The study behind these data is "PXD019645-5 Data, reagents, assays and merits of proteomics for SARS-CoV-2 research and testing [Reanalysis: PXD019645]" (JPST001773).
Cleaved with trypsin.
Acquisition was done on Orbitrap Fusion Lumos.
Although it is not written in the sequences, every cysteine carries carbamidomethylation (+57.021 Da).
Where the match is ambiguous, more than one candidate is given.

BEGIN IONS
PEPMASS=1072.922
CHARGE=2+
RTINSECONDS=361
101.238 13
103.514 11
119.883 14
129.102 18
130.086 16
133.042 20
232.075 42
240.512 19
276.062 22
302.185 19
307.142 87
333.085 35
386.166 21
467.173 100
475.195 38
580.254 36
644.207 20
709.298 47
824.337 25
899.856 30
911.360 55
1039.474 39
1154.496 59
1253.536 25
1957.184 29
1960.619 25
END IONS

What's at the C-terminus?
K, lysine.

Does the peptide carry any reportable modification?
Nope.

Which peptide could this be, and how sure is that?
ACDGVNDCVDKSDELCCK, probability 99%

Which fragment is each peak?
129.10 = y1-H2O; 130.09 = y1-NH3; 133.04 = immonium C(cam); 232.08 = b2; 276.06 = internal CD; 307.14 = y2; 333.09 = internal CDG; 386.17 = internal DGVN; 467.17 = y3; 580.25 = y4; 709.30 = y5; 824.34 = y6; 911.36 = y7; 1039.47 = y8; 1154.50 = y9; 1253.54 = y10

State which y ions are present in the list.
y2, y3, y4, y5, y6, y7, y8, y9 and y10.

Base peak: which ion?
The signal at m/z 467.173 is annotated y3: the last 3 residues (CCK), charge 1+.

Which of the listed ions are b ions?
b2.